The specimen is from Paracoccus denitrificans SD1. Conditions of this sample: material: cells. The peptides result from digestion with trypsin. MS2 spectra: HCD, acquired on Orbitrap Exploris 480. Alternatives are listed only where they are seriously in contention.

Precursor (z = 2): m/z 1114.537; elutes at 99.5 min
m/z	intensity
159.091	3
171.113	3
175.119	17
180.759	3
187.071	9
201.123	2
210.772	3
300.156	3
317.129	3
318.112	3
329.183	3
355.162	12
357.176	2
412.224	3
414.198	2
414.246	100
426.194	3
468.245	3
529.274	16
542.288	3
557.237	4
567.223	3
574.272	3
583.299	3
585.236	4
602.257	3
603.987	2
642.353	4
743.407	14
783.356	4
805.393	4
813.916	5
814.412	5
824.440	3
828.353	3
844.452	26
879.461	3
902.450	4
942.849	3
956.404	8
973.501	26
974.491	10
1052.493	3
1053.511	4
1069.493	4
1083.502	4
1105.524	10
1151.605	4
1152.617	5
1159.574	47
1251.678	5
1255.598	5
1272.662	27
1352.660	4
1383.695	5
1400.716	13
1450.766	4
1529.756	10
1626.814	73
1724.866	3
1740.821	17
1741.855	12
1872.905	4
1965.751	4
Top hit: GLGEMNPEQLWETTLDPAAR (confident)
Chemical formula: C96H150N26O33S
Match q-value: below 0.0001
Organism: Paracoccus denitrificans
Residues whose order the peaks leave open: G1-L2, G3-E4, P17-A19
What each peak is:
imm(W)	159.091
b2	171.113
y1	175.119
int GE	187.071
int LGE	300.156
int GEM	318.112
a4	329.183
int PEQ	355.162
b4	357.176
y4	414.246
int PEQL	468.245
y5	529.274
b6-NH3	585.236
b6	602.257
y6	642.353
y7	743.407
y14-NH3++	805.393
y14++	813.916
y14++ isotope	814.412
b8	828.353
y8	844.452
b9	956.404
y9	973.501
b10	1069.493
p-H2O++	1105.524
y10	1159.574
b11	1255.598
y11	1272.662
y12-NH3	1383.695
y12	1400.716
y13	1529.756
y14	1626.814
y15	1740.821